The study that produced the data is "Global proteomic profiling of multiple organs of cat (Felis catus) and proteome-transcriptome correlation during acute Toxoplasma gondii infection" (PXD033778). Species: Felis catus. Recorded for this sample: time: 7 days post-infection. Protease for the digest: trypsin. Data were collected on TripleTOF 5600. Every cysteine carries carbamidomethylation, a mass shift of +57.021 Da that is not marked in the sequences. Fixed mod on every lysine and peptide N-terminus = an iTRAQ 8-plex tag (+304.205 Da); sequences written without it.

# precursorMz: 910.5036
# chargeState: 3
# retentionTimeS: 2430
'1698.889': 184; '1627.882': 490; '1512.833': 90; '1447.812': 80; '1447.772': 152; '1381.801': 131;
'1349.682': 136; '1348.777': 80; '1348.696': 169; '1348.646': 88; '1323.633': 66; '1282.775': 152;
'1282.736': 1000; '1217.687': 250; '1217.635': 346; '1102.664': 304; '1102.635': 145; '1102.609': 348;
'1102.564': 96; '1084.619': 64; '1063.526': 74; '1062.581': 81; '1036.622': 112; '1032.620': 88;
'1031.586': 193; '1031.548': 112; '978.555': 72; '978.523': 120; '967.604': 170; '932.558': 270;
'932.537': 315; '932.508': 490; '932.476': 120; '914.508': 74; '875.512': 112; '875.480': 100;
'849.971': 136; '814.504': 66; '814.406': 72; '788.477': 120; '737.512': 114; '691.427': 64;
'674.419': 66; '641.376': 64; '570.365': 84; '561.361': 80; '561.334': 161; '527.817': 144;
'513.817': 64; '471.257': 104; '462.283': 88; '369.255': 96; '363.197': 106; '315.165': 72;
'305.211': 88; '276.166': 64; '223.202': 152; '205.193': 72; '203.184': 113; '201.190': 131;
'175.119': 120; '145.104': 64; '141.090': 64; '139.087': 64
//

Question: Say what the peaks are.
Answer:
y1	175.119
y2	276.166
y3	363.197
y5	561.334
y6	674.419
y7	788.477
y8	875.480
y9	932.508
y10	1031.586
y11	1102.609
y12	1217.635
y13	1348.696
y14	1447.772
b1	737.512
b1^2+	369.255
b3	967.604
b4^2+	527.817
b6	1282.736
b7	1381.801
b8	1512.833
b9	1627.882
b10	1698.889
b10^2+	849.971
y9-H2O	914.508
y11-H2O	1084.619
b4-H2O	1036.622
int SNI	315.165
intact tag	305.211

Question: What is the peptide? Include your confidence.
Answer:
#1 KTESIDVMDAVGSNIVVSTR (prob. 99%)

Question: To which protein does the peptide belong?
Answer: NADH-ubiquinone oxidoreductase 75 kDa subunit, mitochondrial (NDUFS1, A0ABI7ZB33), residues 211 to 230.

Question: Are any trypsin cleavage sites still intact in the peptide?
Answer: Cleavage was missed after K1, for a total of 1.

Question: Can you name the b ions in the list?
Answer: b1, b3, b4, b6, b7, b8, b9 and b10.